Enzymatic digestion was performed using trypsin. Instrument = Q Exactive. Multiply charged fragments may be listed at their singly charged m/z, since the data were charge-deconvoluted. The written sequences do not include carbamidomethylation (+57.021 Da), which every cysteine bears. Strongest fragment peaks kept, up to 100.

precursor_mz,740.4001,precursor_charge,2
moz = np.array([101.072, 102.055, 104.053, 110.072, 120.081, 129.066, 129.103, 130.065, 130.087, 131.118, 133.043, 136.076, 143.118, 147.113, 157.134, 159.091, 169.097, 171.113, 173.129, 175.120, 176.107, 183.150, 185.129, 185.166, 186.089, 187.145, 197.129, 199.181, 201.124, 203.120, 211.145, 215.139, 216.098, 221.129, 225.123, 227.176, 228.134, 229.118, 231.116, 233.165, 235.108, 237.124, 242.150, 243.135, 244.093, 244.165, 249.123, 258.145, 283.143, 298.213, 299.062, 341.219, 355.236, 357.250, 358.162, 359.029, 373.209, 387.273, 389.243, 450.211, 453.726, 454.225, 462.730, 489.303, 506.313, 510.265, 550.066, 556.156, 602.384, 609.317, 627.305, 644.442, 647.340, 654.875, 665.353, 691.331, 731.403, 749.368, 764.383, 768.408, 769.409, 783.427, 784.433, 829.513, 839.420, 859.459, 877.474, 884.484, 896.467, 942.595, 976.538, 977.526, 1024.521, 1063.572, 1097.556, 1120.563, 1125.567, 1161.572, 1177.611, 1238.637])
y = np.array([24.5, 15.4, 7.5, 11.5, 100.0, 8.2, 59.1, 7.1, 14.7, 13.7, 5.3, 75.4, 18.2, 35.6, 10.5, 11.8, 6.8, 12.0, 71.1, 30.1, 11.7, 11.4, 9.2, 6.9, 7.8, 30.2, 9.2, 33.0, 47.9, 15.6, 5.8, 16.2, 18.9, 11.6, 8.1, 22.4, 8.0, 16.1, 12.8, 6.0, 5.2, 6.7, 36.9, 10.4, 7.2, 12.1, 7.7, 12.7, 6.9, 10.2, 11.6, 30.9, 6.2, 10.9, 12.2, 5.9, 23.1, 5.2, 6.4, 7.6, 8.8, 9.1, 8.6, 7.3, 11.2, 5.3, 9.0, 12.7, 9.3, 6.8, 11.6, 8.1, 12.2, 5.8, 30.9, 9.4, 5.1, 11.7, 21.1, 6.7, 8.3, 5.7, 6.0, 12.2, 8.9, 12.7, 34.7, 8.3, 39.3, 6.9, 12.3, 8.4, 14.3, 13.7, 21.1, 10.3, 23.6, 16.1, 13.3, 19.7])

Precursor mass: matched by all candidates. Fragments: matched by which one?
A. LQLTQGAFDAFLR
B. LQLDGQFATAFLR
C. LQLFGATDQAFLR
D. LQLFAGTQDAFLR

LQLTQGAFDAFLR (A).

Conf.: 99%
Annotation: y1 175.12 | y4 506.31 | y6 768.41 | y8 896.47 | y9 1024.52 | y10 1125.57 | y11 1238.64 | b2 242.15 | b3 355.24 | b8 859.46 | b2-NH3 225.12 | precursor-H2O²⁺ 731.40 | immonium Q 101.07 | immonium F 120.08